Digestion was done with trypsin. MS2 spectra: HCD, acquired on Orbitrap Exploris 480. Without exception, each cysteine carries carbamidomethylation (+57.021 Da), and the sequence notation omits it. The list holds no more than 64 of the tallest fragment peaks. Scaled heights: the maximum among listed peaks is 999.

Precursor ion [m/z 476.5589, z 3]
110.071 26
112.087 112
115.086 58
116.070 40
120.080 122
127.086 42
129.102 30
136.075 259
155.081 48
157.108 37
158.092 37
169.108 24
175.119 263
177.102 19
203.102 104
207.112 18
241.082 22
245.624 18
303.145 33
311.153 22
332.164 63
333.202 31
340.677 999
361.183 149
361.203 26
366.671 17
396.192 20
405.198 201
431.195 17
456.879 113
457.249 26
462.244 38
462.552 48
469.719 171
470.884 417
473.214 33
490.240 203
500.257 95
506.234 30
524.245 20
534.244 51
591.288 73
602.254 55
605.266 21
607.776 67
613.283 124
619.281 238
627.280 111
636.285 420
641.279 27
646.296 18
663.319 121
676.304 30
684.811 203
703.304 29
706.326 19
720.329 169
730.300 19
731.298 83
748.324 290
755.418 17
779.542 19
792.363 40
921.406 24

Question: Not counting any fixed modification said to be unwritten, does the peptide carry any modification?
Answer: No reportable modification.

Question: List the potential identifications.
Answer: RGFEEEYRGER
Chance of being right: 99%

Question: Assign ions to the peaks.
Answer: {"imm R-NH3": 112.09, "imm F": 120.08, "imm Y": 136.08, "y1-H2O": 157.11, "y1-NH3": 158.09, "y1": 175.12, "b4++": 245.62, "y5-NH3++": 332.16, "a3": 333.20, "y5++": 340.68, "y3": 361.18, "y6-H2O++": 396.19, "y6++": 405.20, "a4": 462.24, "y7++": 469.72, "p-NH3+++": 470.88, "b4-NH3": 473.21, "b4": 490.24, "y4-NH3": 500.26, "EYRG internal": 506.23, "b8++": 534.24, "a5": 591.29, "b5-NH3": 602.25, "y9++": 607.78, "b5": 619.28, "b10++": 627.28, "y10++": 636.29, "y5-NH3": 663.32, "a6": 720.33, "b6-NH3": 731.30, "b6": 748.32, "y6-NH3": 792.36, "y7-NH3": 921.41}

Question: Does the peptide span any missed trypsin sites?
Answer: 2: after R1 and R8.

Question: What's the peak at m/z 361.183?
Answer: The ion observed at m/z 361.183 is y3. It represents the last 3 residues (GER), charge 1+.

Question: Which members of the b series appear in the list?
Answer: b4, b5, b6, b8 and b10.

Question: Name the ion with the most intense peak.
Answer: That's y5++ at m/z 340.677, in other words the last 5 residues (YRGER), charge 2+.